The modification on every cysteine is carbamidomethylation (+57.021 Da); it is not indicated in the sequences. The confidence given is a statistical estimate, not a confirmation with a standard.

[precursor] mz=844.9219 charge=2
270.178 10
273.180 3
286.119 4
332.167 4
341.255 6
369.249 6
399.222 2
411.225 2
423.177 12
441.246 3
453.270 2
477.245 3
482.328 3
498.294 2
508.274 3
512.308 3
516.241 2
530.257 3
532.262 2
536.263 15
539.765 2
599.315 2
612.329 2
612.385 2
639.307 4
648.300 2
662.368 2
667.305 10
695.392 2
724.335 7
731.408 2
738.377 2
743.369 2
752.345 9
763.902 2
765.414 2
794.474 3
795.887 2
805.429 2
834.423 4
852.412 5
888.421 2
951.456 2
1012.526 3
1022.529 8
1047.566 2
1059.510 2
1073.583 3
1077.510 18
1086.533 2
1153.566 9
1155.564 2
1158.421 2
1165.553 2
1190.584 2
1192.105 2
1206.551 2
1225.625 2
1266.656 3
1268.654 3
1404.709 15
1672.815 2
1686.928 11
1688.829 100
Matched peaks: 639.307 = y5, 738.377 = y6 +V, 852.412 = y7 +N, 1022.529 = y9 +GI, 1153.566 = y10 +M, 1266.656 = y11 +L, 286.119 = b2 +(+26.02)-VC, 423.177 = b3 +H, 536.263 = b4 +L, 667.305 = b5 +M, 724.335 = b6 +G, 951.456 = b8 +IN, 834.423 = y7-H2O, 1688.829 = precursor
Candidate: (+26.02)-VCHLMGINVTDFTR - fairly confident
Mods: an acetaldehyde adduct on the N-terminus
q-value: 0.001
Source protein: Myosin-11 (MYH11, P35749)
Location: 381-394
Species: Homo sapiens
Neutral mass: 1687.829 Da

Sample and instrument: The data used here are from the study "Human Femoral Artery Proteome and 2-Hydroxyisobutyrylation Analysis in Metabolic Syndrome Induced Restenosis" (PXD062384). Taxon: Homo sapiens. Enzyme: trypsin. The data come from timsTOF Pro. These are deconvoluted peaks, so an ion of higher charge, the precursor included, can appear at its 1+ m/z.